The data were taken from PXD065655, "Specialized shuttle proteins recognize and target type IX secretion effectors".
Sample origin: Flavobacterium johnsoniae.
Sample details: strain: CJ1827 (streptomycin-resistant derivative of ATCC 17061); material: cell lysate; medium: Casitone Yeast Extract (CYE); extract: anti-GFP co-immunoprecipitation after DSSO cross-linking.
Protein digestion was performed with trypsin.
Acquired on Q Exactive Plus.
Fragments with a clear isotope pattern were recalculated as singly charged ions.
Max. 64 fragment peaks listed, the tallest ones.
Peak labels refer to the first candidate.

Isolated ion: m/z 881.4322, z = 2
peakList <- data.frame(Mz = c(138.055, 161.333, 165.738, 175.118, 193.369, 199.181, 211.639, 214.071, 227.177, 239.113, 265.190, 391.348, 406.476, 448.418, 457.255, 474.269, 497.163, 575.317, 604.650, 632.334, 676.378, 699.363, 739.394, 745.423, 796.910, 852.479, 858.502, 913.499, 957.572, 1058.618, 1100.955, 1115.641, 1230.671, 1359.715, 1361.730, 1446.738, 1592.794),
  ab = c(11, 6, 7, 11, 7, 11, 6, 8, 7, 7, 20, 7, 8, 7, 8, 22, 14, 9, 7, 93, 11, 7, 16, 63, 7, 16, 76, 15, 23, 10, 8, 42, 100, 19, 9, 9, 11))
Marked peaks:
175.118  y(1)
474.269  y(4)
575.317  y(5)
632.334  y(6)
745.423  y(7)
858.502  y(8)
957.572  y(9)
1058.618  y(10)
1115.641  y(11)
1230.671  y(12)
1359.715  y(13)
1446.738  y(14)
199.181  internal LL-CO
227.177  internal LL
Putative IDs:
- GSGNSEN[+0.9840]GTVLLGTGLER: 0.99
Modifications: deamidation on N7
Formula: C71H120N22O30
Precursor error: -2.4 ppm
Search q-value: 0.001
From protein: DUF6298 domain-containing protein (Fjoh_4090, A5FCG5)
Location: 149-166
Order taken from the database: G1-N4, G15-E17